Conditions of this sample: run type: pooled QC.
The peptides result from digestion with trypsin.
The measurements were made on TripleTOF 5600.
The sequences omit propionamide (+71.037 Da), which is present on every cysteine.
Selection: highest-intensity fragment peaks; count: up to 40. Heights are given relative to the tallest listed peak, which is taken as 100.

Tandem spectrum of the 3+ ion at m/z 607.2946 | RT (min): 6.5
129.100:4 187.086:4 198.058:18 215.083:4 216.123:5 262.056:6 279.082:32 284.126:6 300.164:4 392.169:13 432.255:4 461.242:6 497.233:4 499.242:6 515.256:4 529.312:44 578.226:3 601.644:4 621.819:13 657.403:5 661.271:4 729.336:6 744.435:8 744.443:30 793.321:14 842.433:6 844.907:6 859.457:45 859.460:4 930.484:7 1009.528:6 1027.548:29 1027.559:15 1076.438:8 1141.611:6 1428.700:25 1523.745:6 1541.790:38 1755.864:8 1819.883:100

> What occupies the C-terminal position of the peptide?
R, that is, arginine.

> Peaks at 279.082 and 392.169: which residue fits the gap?
The peaks are 113.087 apart, matching leucine or isoleucine (L/I) with residue mass 113.084.

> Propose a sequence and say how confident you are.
{"MM[+15.9949]LGETNPADSKPGSIR": "highly likely, 85%", "M[+15.9949]MLGETNPADSKPGSIR": "less likely, 15%"}
These differ only in where the modification sits.

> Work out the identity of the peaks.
{"432.26": "y4", "529.31": "y5", "657.40": "y6", "744.44": "y7", "859.46": "y8", "930.48": "y9", "1027.55": "y10", "1141.61": "y11", "621.82": "y12++", "1428.70": "y14", "1541.79": "y15", "844.91": "y16++", "279.08": "b2", "392.17": "b3", "578.23": "b5", "793.32": "b7", "1076.44": "b10", "842.43": "y8-NH3", "1009.53": "y10-H2O", "215.08": "b2-CH4SO", "661.27": "b6-H2O"}

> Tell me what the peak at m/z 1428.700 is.
At m/z 1428.700: y14, corresponding to the last 14 residues (GETNPADSKPGSIR), charge 1+.

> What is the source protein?
Nucleoside diphosphate kinase B (LOC127374644, A0A8C4HBL2), residues 86 to 102.

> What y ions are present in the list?
y4, y5, y6, y7, y8, y9, y10, y11, y12, y14, y15 and y16.

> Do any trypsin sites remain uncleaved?
Zero missed sites.